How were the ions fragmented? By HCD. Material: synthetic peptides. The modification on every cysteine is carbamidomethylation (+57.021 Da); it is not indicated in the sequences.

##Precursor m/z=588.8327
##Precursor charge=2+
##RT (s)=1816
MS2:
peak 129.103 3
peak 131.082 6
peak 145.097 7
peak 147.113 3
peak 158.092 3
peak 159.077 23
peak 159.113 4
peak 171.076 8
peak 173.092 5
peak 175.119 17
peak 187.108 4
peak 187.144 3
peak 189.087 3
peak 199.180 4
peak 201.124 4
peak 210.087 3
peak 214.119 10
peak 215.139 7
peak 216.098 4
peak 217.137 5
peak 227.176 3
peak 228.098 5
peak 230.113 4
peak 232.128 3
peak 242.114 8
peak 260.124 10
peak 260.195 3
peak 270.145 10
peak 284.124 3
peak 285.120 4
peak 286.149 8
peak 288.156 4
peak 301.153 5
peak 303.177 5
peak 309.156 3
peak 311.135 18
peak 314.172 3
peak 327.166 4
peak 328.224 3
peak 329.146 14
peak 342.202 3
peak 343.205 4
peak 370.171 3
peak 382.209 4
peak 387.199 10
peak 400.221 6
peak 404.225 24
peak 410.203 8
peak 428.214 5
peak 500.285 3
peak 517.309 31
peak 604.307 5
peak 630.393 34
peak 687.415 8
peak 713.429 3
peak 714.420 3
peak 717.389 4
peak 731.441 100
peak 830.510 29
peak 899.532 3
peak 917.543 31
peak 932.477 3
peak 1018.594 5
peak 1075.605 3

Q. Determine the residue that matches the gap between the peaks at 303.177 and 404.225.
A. The observed gap, 101.048, agrees with the residue mass of threonine (T), 101.048.

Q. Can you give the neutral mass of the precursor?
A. Computed: 1175.651 Da. Method: (m/z − 1.00728) × 2.

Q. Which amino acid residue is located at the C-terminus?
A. Arginine [R].

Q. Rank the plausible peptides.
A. TGTSVTLITQR (prob. 0.99)

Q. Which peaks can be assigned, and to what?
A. 131.082 (a2), 158.092 (y1-NH3), 159.077 (b2), 159.113 (int. SV-CO), 171.076 (int. TS-H2O), 175.119 (y1), 187.108 (int. SV), 187.144 (int. TL-CO), 189.087 (int. TS), 199.180 (int. LI-CO), 201.124 (int. VT), 215.139 (int. TL), 227.176 (int. LI), 230.113 (int. TQ), 232.128 (a3), 242.114 (b3-H2O), 260.124 (b3), 270.145 (int. TSV-H2O), 286.149 (y2-NH3), 288.156 (int. TSV), 303.177 (y2), 328.224 (int. TLI), 329.146 (b4-H2O), 387.199 (y3-NH3), 404.225 (y3), 428.214 (b5-H2O), 500.285 (y4-NH3), 517.309 (y4), 630.393 (y5), 713.429 (y6-H2O), 714.420 (y6-NH3), 731.441 (y6), 830.510 (y7), 899.532 (y8-H2O), 917.543 (y8), 1018.594 (y9), 1075.605 (y10)

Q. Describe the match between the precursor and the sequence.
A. Calc. m/z 588.8328, error -0.1 ppm.